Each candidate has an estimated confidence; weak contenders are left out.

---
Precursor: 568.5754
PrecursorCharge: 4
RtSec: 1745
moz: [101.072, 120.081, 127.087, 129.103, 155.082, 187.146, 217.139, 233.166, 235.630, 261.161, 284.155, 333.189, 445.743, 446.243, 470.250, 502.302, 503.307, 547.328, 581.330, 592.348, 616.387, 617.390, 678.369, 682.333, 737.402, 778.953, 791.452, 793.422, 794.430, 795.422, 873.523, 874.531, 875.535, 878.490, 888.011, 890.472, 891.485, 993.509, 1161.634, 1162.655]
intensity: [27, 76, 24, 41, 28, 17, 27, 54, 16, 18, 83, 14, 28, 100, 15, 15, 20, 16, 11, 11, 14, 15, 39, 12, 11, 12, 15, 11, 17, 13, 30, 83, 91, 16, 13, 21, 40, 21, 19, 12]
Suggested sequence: GPQTLAFGPLKPVGLIDPHTGR, probability 90%
Calculated mass: 2270.2535 Da
Precursor error: +8.3 ppm
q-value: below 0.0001
Residues whose order the peaks leave open: G1-P2, Q3-L5, A6-F7, G8-K11, P12-L15, T20-R22
Annotation:
  333.19 y3
  470.25 y4
  235.63 y4^2
  284.16 y5^2
  682.33 y6
  795.42 y7
  1161.63 y11
  581.33 y11^2
  778.95 y15^2
  888.01 y17^2
  592.35 y17^3
  155.08 b2
  890.47 y8-18
  891.49 y8-17
  445.74 y8-18^2
  446.24 y8-17^2
  127.09 a2
  101.07 immonium Q
  120.08 immonium F
Another precursor seems to contribute: GSDSIMWTLK, 2+, precursor 569.29. Ions: y4 547.33, y5 678.37, y6 791.45, y7 878.49, y8 993.51

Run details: The sample was taken from Acididesulfobacillus acetoxydans. Sample details: strain: DSM 29876; material: cells; medium: anoxic basal medium with glycerol and yeast extract; time: mid-exponential phase; treatment: nitrate as electron acceptor (20 mM nitrate). Digestion was done with trypsin. Acquisition: HCD on Orbitrap Exploris 480.